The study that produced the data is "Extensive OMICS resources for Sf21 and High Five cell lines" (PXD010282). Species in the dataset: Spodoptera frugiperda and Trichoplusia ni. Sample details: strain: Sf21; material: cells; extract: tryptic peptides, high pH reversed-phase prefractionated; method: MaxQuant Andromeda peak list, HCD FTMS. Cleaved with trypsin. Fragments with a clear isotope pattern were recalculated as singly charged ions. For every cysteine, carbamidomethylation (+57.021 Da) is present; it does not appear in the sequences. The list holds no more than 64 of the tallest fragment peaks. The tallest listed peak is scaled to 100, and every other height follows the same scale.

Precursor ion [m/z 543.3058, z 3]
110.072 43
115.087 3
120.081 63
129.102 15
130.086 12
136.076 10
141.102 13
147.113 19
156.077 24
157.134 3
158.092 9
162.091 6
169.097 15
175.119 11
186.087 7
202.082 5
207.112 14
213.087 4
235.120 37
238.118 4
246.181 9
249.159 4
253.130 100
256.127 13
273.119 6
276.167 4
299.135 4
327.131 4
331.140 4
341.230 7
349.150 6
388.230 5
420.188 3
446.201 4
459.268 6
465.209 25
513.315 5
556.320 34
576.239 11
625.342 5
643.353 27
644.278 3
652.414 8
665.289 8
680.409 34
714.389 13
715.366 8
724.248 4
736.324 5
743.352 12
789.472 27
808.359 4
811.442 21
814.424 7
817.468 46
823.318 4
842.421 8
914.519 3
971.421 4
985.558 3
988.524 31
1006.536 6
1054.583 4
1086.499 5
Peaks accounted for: b7 (817.468), imm(H) (110.072), b6 (680.409), y6 (556.320), y7 (643.353), a7 (789.472), y9 (811.442), y8 (714.389), PAS internal (256.127), y1 (175.119), y1-NH3 (158.092), a6 (652.414), b3 (341.230), y5 (459.268), y4 (388.230), y7-H2O (625.342), b10-H2O (1054.583), PAS-H2O internal (238.118), b9 (985.558), b8 (914.519), a2 (157.134)
Possible identities:
#1 ALRPLEHPASPAAAAR (99%)
Mods: none
Chemical formula: C71H118N24O20
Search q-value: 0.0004
Neutral mass: 1626.896 Da
Order not fixed by the main ion series: A1-R3, P4-E6